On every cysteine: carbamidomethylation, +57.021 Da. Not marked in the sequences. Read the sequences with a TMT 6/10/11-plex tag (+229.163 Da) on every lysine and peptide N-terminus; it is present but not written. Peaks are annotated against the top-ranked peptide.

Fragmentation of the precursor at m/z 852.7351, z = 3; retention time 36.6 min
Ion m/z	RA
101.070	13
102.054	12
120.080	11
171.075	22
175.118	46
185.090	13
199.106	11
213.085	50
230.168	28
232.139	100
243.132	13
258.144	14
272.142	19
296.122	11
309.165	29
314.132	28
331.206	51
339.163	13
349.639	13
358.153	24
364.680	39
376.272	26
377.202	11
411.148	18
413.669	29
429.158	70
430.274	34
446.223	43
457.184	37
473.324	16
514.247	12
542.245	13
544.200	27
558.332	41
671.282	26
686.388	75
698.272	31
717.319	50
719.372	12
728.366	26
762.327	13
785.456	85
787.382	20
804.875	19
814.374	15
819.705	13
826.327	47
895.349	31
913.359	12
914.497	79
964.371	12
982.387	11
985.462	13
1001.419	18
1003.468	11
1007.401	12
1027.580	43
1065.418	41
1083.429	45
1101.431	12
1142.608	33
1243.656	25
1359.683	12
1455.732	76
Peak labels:
y1 175.118
y2 232.139
y3 331.206
y4 430.274
y5 558.332
y6 686.388
y7 785.456
y8 914.497
y9 1027.580
y10 1142.608
y11 1243.656
y13 1455.732
y13^2+ 728.366
b1 377.202
b2 544.200
b4 698.272
b5 826.327
b6 913.359
b8 1101.431
b2-H3PO4 446.223
b5-CH4SO 762.327
b6-H2O 895.349
b7-H2O 982.387
b8-H3PO4 1003.468
b8-H2O 1083.429
internal PD-CO 185.090
internal TP 199.106
internal PD 213.085
internal LE 243.132
internal TPD-H2O 296.122
internal TPD 314.132
internal PDTD 429.158
internal PDTDL 542.245
internal PDTDLE 671.282
immonium Q 101.070
immonium E 102.054
whole tag 230.168
Sequence: M[+15.9949]S[+79.9663]PGQSSTPDTDLEVQQVVGR [0.99]
Modifications: oxidation on M1 and phosphorylation on S2
Molecular formula: C99[13C]4H172N28[15N]O42PS
Explained intensity: 70%
Protein: Ataxin-1-like (atxn1l, E7FB74)
Precursor neutral mass: 2555.183 Da
Order taken from the database: P3-G4, S7-T8, P9-D10

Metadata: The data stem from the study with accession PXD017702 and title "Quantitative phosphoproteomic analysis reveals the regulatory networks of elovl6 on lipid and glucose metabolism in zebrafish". Species: Danio rerio. Conditions of this sample: material: liver; extract: IMAC phosphopeptide enrichment; tmt mix: wild type and elovl6 knockout livers. Proteins were proteolysed with trypsin. The spectra come from Q Exactive Plus, and fragmentation was by HCD.